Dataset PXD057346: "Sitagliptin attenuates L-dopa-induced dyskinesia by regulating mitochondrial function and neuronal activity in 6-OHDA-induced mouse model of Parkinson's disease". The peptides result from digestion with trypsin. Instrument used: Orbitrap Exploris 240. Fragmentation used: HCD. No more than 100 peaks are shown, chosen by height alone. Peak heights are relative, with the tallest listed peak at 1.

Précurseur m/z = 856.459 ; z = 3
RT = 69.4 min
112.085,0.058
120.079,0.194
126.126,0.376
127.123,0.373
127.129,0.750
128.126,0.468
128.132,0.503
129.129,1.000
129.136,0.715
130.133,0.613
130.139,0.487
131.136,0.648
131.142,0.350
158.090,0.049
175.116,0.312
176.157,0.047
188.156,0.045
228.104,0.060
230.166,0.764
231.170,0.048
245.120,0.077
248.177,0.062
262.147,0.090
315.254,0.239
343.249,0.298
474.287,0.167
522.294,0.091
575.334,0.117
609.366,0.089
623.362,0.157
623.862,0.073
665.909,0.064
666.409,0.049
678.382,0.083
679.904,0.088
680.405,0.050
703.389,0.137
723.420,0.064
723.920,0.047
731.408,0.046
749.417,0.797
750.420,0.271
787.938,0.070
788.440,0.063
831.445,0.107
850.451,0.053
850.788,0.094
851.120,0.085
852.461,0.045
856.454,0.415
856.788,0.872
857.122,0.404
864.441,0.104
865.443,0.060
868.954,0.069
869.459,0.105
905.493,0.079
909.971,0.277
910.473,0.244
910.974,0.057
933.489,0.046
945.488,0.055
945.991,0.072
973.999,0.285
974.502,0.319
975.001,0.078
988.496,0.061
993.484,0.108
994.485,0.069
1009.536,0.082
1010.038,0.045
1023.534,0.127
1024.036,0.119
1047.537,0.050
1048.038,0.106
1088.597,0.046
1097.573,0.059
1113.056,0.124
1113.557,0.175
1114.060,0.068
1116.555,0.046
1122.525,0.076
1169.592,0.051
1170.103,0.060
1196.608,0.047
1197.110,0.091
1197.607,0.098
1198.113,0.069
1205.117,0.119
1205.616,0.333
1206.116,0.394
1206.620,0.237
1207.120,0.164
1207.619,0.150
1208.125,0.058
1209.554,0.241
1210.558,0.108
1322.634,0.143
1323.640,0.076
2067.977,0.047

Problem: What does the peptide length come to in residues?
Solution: The peptide is 19 residues long.

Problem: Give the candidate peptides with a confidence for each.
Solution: [+229.1629]-IMTQQGK[+229.1629]LSEEDAGVFISR
Match confidence: 99%
Alternatives: n/a

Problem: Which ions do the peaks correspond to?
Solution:
m/z 129.129: tag reporter
m/z 856.788: p^3 13C
m/z 749.417: y7
m/z 230.166: whole tag
m/z 127.129: tag reporter
m/z 129.136: tag reporter
m/z 131.136: tag reporter
m/z 130.133: tag reporter
m/z 128.132: tag reporter
m/z 130.139: tag reporter
m/z 128.126: tag reporter
m/z 856.454: p^3
m/z 857.122: p^3 13C2
m/z 126.126: tag reporter
m/z 127.123: tag reporter
m/z 131.142: tag reporter
m/z 974.502: b14^2 13C
m/z 175.116: y1
m/z 343.249: b1
m/z 973.999: b14^2
m/z 909.971: b12^2
m/z 750.420: y7 13C
m/z 910.473: b12^2 13C
m/z 1209.554: y11
m/z 315.254: a1
m/z 120.079: immonium F
m/z 1113.557: y18^2 13C
m/z 474.287: b2
m/z 623.362: b7^2
m/z 1322.634: y12
m/z 703.389: b4
m/z 1023.534: b15^2
m/z 1113.056: y18^2
m/z 1024.036: b15^2 13C
m/z 575.334: b3
m/z 1210.558: y11 13C
m/z 993.484: y9
m/z 831.445: b5
m/z 1048.038: y17^2 13C
m/z 869.459: y14^2 13C
m/z 864.441: y8
m/z 850.788: p-H2O^3 13C
m/z 522.294: y4
m/z 262.147: y2
m/z 679.904: b8^2
m/z 851.120: p-H2O^3 13C2
m/z 678.382: y6
m/z 975.001: b14^2 13C2
m/z 245.120: y2-NH3
m/z 1323.640: y12 13C
m/z 1122.525: y10
m/z 623.862: b7^2 13C
m/z 945.991: b13^2 13C
m/z 787.938: b10^2
m/z 994.485: y9 13C
m/z 868.954: y14^2
m/z 1114.060: y18^2 13C2
m/z 723.420: b9^2
m/z 788.440: b10^2 13C
m/z 988.496: y16-NH3^2
m/z 865.443: y8 13C
m/z 112.085: immonium R-NH3
m/z 910.974: b12^2 13C2
m/z 945.488: b13^2
m/z 850.451: p-H2O^3
m/z 1047.537: y17^2
m/z 680.405: b8^2 13C
m/z 158.090: y1-NH3
m/z 231.170: whole tag 13C
m/z 723.920: b9^2 13C
m/z 731.408: y7-H2O
m/z 852.461: b11^2

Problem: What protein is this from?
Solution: Nitric oxide synthase 1 (Nos1, Q9Z0J4), residues 1365 to 1383.

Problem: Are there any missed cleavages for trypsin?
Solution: Cleavage did not occur after K7; the total is 1.